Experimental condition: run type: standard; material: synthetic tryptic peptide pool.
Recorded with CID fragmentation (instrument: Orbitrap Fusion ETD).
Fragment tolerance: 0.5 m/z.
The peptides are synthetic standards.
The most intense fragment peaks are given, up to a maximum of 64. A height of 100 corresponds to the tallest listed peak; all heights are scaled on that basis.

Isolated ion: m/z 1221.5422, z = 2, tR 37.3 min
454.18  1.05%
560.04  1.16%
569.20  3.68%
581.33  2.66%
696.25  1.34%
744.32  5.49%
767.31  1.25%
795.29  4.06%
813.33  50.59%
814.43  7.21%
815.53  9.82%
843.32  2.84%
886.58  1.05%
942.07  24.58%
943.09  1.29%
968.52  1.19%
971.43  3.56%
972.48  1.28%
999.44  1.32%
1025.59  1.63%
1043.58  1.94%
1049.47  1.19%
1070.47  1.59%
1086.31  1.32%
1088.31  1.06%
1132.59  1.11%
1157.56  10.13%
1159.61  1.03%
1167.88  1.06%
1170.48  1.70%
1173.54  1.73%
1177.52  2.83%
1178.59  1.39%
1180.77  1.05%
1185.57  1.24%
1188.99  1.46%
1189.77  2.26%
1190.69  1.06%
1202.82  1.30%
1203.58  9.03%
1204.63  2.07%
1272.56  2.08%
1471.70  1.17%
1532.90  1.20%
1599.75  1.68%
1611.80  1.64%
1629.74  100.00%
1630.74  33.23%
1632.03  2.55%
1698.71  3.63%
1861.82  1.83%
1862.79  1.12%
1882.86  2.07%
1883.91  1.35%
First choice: EADEDPGVPPYDSVQVYGYEGR
Match confidence: 99%
Modified residues: none; Calculated mass: 2441.0659 Da; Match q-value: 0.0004; Order taken from the database: E1-D5, P6-V8, P9-Y11, G18-R22
Labelled peaks: 1629.74: y14, 813.33: b8, 1630.74: y14+i, 942.07: y17²⁺, 1157.56: y10, 815.53: y14²⁺, 814.43: b8+i, 744.32: y6, 795.29: b8-H2O, 1698.71: b16, 971.43: y8, 843.32: y7, 581.33: y5, 1272.56: y11, 1882.86: y17, 1861.82: b17, 1170.48: b11, 1070.47: y9, 1883.91: y17+i, 972.48: y8+i, 1862.79: b17+i